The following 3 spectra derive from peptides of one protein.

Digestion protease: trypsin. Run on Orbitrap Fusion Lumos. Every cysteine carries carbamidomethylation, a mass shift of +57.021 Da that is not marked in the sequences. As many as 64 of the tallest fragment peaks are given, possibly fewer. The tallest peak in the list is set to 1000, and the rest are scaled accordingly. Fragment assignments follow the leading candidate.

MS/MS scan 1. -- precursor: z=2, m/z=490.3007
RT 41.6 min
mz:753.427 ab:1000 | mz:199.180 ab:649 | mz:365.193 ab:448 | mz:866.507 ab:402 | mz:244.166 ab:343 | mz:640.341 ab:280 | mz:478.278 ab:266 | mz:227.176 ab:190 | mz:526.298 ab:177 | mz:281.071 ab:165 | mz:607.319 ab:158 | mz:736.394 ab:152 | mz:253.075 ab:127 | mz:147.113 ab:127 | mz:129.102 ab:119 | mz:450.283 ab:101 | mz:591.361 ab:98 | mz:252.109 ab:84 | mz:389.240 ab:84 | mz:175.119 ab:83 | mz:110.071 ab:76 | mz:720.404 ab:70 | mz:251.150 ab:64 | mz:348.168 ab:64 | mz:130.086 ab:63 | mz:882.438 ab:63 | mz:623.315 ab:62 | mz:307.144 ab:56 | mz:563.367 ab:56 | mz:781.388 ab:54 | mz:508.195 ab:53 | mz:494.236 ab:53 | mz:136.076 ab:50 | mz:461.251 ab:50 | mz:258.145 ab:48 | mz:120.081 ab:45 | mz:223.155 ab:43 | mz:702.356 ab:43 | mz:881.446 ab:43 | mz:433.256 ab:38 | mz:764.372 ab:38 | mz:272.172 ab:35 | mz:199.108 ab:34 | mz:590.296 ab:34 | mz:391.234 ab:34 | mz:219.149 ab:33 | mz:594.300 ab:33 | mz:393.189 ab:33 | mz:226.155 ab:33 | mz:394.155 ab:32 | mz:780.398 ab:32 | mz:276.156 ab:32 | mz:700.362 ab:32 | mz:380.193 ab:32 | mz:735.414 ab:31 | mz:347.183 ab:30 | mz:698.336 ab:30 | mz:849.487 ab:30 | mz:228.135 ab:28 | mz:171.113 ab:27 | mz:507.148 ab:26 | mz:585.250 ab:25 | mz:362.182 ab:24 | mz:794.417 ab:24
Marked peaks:
mz,ion
147.113,y(1)
276.156,y(2)
389.240,y(3)
526.298,y(4)
640.341,y(5)
753.427,y(6)
866.507,y(7)
227.176,b(2)
591.361,b(5)
129.102,y(1)-H2O
130.086,y(1)-NH3
258.145,y(2)-H2O
623.315,y(5)-NH3
735.414,y(6)-H2O
736.394,y(6)-NH3
849.487,y(7)-NH3
199.180,a(2)
563.367,a(5)
223.155,int HI-CO
228.135,int IN
251.150,int HI
252.109,int NH
362.182,int HIE-H2O
365.193,int INH
380.193,int HIE
478.278,int IINH
494.236,int NHIE
110.071,H immonium
Top hit: IIINHIEK
Reliability: high, 99%

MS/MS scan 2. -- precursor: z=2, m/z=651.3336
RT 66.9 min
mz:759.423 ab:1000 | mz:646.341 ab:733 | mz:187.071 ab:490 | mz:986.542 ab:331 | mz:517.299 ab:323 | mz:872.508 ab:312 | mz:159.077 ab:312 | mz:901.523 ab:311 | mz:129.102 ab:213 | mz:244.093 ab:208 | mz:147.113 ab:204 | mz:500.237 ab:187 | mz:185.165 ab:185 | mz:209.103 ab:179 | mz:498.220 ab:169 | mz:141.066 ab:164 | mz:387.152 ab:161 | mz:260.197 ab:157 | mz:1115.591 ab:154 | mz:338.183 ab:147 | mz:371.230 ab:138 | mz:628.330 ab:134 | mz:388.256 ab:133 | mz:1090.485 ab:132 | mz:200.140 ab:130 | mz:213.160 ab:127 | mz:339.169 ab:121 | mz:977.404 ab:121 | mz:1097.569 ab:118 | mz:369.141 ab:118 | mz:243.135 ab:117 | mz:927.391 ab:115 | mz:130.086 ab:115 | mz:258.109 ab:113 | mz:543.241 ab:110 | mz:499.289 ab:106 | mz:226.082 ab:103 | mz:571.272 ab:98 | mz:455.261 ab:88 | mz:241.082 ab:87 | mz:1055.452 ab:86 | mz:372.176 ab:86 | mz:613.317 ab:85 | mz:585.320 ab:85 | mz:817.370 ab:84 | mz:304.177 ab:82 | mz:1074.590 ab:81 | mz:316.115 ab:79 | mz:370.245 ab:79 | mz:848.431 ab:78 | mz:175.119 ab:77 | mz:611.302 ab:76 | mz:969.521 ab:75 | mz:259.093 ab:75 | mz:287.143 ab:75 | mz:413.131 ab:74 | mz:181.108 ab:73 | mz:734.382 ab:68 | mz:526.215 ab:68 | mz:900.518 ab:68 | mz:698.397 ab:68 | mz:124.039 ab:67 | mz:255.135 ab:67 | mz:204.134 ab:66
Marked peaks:
mz,ion
147.113,y(1)
260.197,y(2)
388.256,y(3)
517.299,y(4)
646.341,y(5)
759.423,y(6)
872.508,y(7)
986.542,y(8)
1115.591,y(9)
187.071,b(2)
316.115,b(3)
543.241,b(5)
129.102,y(1)-H2O
130.086,y(1)-NH3
370.245,y(3)-H2O
371.230,y(3)-NH3
499.289,y(4)-H2O
628.330,y(5)-H2O
969.521,y(8)-NH3
413.131,b(4)-NH3
526.215,b(5)-NH3
159.077,a(2)
226.082,int EN-H2O
241.082,int EE-H2O
243.135,int LE
244.093,int EN
258.109,int EQ
259.093,int EE
369.141,int EEQ-H2O
372.176,int LEE
387.152,int EEQ
500.237,int LEEQ
Top hit: GEENLLEEQIK
Reliability: high, 99%

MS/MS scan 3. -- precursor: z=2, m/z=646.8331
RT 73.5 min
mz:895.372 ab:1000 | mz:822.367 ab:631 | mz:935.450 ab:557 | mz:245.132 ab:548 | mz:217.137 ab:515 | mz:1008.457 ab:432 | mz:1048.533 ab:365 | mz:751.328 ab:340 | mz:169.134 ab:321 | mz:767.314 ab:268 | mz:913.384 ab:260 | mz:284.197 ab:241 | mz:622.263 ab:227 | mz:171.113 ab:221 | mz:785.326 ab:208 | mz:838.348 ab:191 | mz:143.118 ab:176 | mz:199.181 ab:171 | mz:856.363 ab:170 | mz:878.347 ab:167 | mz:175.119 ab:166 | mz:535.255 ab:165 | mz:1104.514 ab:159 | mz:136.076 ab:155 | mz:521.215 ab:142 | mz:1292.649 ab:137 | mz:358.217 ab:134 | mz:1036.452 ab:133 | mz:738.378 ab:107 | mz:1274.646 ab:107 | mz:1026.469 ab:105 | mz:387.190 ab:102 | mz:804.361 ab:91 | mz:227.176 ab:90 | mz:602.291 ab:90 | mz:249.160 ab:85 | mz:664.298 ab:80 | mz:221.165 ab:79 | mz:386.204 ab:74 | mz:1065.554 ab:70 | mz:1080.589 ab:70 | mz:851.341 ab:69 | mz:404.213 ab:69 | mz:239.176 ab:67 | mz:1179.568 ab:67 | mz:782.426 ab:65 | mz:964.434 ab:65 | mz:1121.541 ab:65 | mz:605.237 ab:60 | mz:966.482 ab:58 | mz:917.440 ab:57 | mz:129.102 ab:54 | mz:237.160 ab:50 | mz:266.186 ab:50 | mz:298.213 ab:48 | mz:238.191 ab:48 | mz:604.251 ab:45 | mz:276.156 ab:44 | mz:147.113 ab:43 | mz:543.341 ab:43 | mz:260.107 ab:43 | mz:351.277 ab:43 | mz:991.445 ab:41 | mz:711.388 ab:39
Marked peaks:
mz,ion
147.113,y(1)
276.156,y(2)
404.213,y(3)
535.255,y(4)
664.298,y(5)
751.328,y(6)
822.367,y(7)
935.450,y(8)
1048.533,y(9)
1179.568,y(10)
245.132,b(2)
358.217,b(3)
129.102,y(1)-H2O
386.204,y(3)-H2O
387.190,y(3)-NH3
804.361,y(7)-H2O
917.440,y(8)-H2O
217.137,a(2)
298.213,int ILA
Top hit: LMILASEMQEK
Reliability: high, 99%

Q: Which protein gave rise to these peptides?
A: T-complex protein 1 subunit theta (g.20738, A0A1B6FCW8, Cuerna arida).

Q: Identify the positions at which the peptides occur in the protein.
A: IIINHIEK (55-62), LMILASEMQEK (85-95), GEENLLEEQIK (271-281).

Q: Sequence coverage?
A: They account for 30 of the protein's 372 residues (8%).